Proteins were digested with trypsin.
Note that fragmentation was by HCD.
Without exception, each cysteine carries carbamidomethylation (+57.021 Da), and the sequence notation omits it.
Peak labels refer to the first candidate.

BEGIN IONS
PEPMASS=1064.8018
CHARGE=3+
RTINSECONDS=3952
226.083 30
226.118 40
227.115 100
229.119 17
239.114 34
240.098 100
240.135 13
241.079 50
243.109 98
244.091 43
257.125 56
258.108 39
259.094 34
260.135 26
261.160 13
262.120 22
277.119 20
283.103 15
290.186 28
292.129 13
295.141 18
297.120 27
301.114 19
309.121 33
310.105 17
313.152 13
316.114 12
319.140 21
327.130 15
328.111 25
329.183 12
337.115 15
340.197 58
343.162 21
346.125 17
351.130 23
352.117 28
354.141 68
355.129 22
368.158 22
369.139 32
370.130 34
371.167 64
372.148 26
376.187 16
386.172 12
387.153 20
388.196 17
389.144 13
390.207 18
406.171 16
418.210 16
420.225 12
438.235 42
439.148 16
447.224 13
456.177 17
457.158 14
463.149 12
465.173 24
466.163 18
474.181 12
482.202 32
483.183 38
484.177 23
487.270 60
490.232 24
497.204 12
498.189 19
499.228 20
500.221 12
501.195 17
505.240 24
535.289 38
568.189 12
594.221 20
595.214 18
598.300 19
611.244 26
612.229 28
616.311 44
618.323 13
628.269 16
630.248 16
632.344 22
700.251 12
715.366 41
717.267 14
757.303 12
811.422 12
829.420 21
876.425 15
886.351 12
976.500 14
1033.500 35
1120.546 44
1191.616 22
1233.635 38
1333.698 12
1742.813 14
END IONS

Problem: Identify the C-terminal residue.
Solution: Histidine [H].

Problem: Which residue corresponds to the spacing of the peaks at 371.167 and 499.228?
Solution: The separation is 128.061, consistent with glutamine (Q) at residue mass 128.059.

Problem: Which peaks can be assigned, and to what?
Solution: 227.12 [y2 +AH] | 340.20 [y3 +L] | 487.27 [y4 +F] | 616.31 [y5 +E] | 715.37 [y6 +V] | 829.42 [y7 +N] | 976.50 [y8 +F] | 1033.50 [y9 +G] | 1120.55 [y10 +S] | 1233.64 [y11 +L] | 243.11 [b3 +GGQ] | 371.17 [b4 +Q] | 499.23 [b5 +Q] | 628.27 [b6 +E] | 757.30 [b7 +E] | 886.35 [b8 +E] | 598.30 [y5-H2O] | 811.42 [y7-H2O] | 226.08 [b3-NH3] | 354.14 [b4-NH3] | 482.20 [b5-NH3] | 611.24 [b6-NH3] | 283.10 [int NEG-H2O] | 292.13 [int SGF] | 301.11 [int NEG] | 319.14 [int GFN] | 343.16 [int NVE] | 346.13 [int EES] | 369.14 [int QEE-H2O] | 376.19 [int VEF] | 387.15 [int QEE] | 406.17 [int SGFN] | 418.21 [int GFNV] | 474.18 [int SEEQ] | 490.23 [int FNVE] | 501.20 [int EEQN]

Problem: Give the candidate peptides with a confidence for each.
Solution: GGQQQEEESEEQNEGNSVLSGFNVEFLAH (0.99)

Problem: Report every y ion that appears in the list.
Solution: y2, y3, y4, y5, y6, y7, y8, y9, y10 and y11.

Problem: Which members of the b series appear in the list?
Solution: b3, b4, b5, b6, b7 and b8.